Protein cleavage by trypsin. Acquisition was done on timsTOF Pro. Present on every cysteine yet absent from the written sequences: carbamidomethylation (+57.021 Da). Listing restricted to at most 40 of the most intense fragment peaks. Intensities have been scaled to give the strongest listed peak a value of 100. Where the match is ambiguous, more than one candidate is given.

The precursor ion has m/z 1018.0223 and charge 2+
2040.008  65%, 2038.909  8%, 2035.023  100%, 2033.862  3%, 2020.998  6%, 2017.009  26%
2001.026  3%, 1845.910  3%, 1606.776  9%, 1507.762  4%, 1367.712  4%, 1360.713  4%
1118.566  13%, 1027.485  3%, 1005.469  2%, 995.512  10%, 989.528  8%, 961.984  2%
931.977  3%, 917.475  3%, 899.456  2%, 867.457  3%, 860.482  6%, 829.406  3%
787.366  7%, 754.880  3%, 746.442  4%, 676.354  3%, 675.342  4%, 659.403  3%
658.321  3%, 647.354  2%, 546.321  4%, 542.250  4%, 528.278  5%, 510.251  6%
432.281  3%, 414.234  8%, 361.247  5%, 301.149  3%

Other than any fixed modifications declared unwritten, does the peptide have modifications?
None to report.

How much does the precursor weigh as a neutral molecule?
2034.030 Da, where the mass equals 2 times (m/z − 1.00728).

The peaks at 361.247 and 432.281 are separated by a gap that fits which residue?
The gap is 71.034, which matches alanine (A), residue mass 71.037.

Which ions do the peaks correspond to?
361.247,y3 +ITK
432.281,y4 +A
546.321,y5 +N
659.403,y6 +L
746.442,y7 +S
860.482,y8 +N
989.528,y9 +E
1118.566,y10 +E
1360.713,y12 +EI
1507.762,y13 +F
931.977,y16++ +QLN
301.149,b3 +ATQ
414.234,b4 +L
528.278,b5 +N
675.342,b6 +F
917.475,b8 +EI
1845.910,y16-NH3
658.321,b6-NH3
787.366,b7-NH3
899.456,b8-H2O
647.354,a6
2035.023,parent

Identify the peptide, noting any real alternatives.
- ATQLNFEIEENSLNAITK: 0.99

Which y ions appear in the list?
y3, y4, y5, y6, y7, y8, y9, y10, y12, y13 and y16.